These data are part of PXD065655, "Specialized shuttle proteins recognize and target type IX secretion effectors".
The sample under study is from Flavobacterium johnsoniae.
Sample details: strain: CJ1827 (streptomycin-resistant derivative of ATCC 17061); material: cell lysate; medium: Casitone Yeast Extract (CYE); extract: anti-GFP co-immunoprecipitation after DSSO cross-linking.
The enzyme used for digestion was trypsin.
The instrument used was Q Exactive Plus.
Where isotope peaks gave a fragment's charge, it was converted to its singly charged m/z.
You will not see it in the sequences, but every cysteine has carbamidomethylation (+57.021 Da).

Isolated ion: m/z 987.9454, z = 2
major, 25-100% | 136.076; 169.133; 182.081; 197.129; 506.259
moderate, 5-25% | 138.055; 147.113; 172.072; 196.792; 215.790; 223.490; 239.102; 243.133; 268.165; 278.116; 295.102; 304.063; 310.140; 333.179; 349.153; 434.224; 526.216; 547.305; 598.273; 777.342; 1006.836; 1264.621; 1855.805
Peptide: GNASVNAYYQADNTPVAGY, probable, 90%
Precursor mass error: +0.4 ppm; Cleavages seen: 6 of 18; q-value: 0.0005; Protein: TonB-dependent Receptor Plug Domain (SAMN05444388_10978, A0A1M5S0F2); Position in protein: 766-784; Observed mass: 1973.876 Da; Peptide ends: one end was not made by the enzyme; Residues whose order the peaks leave open: G1-N2, A3-Y8, Y9-T14, P15-V16
What each peak is:
| m/z | ion |
|---|---|
| 136.076 | imm. Y |
| 169.133 | int. PV-28 |
| 172.072 | b2 |
| 182.081 | y1 |
| 197.129 | int. PV |
| 239.102 | y2 |
| 268.165 | int. PVA |
| 310.140 | y3 |
| 349.153 | int. NAY |
| 506.259 | y5 |
| 526.216 | b6-17 |
| 777.342 | b8 |